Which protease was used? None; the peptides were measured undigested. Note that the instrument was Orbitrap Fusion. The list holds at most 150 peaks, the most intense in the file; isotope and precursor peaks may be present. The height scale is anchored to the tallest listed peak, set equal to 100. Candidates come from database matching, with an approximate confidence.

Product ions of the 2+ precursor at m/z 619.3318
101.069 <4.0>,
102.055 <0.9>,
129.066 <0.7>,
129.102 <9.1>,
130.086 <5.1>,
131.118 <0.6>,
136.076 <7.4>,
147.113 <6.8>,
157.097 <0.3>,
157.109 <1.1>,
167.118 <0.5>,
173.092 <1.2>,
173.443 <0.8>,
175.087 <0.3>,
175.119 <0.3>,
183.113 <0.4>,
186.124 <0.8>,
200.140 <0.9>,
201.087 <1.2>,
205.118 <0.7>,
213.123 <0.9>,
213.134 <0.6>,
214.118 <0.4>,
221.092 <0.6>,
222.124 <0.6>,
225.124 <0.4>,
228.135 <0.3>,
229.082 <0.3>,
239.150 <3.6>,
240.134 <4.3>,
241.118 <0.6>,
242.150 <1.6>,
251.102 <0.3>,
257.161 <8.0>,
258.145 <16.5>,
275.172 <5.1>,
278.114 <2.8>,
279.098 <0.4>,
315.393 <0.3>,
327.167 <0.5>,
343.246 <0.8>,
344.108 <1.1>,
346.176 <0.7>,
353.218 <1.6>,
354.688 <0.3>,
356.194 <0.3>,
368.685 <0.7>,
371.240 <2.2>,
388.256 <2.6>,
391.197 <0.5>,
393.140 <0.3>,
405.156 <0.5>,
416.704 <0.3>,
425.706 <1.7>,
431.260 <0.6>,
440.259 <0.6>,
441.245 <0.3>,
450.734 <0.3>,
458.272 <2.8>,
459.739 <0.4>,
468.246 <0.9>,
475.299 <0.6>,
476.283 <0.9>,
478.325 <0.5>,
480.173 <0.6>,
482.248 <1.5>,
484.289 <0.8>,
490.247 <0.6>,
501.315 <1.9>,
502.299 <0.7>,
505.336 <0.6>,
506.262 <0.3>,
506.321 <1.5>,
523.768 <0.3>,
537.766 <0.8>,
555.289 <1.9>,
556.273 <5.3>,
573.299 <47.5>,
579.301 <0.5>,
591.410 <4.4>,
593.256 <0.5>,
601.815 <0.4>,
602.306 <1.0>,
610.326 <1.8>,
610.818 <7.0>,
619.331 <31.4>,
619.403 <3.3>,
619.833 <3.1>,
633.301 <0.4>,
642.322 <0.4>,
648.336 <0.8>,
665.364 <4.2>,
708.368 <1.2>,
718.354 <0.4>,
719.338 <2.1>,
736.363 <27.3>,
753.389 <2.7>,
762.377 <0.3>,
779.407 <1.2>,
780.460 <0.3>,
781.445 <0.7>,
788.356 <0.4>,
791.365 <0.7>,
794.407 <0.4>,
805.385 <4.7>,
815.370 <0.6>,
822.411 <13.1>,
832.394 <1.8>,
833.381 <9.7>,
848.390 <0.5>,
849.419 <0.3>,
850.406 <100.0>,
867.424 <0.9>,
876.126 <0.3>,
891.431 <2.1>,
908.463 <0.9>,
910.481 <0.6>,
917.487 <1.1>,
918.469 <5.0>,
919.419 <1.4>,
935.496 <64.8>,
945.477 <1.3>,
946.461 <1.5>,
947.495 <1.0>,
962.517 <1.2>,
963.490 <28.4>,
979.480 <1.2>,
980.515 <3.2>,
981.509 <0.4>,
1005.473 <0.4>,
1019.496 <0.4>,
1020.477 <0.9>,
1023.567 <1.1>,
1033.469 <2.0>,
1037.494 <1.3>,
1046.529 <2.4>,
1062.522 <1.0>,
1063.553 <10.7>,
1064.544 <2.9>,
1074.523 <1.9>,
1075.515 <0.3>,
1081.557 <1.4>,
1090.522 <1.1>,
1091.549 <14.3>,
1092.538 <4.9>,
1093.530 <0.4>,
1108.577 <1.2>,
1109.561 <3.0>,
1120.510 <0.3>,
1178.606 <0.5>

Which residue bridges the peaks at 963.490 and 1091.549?
Subtraction gives 128.059, which matches the residue mass of glutamine (Q) (128.059).

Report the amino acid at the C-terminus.
K = lysine.

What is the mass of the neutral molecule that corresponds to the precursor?
First m/z − 1.00728, then × 2: 1236.649 Da.

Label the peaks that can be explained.
y1 +K	147.113
y2 +Q	275.172
y3 +I	388.256
y4 +N	502.299
y5 +Y	665.364
y7 +SD	867.424
y8 +L	980.515
y9 +T	1081.557
b3 +RTL	371.240
b4 +S	458.272
b5 +D	573.299
b6 +Y	736.363
b6++	368.685
b7 +N	850.406
b7++	425.706
b8 +I	963.490
b8++	482.248
b9 +Q	1091.549
y1-H2O	129.102
y1-NH3	130.086
y2-H2O	257.161
y2-NH3	258.145
y4-H2O	484.289
y5-NH3	648.336
y6-H2O	762.377
b4-H2O	440.259
b4-NH3	441.245
b5-H2O	555.289
b5-NH3	556.273
b6-H2O	718.354
b6-NH3	719.338
b7-H2O	832.394
b7-NH3	833.381
b7-H2O++	416.704
b8-H2O	945.477
b8-NH3	946.461
b9-NH3	1074.523
b9-NH3++	537.766
a3	343.246
a6	708.368
a7	822.411
a8	935.496
a9	1063.553
precursor-H2O++	610.326
precursor-NH3++	610.818
precursor++	619.331
internal-NI-CO	200.140
internal-NI	228.135
internal-IQ	242.150
internal-DY-CO	251.102
internal-YN	278.114
internal-DY	279.098
internal-NIQ	356.194
internal-YNI	391.197
internal-DYN	393.140
internal-SDYN	480.173
imm Y	136.076
precursor++ iso1	619.833

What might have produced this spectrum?
RTLSDYNIQK
Confidence: confident, 99%
Alternative assignments: -

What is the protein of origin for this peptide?
Ubiquitin-ribosomal protein eL40 fusion protein (UBA52, P62987), residues 54 to 63; number of other genes with the same peptide: 3.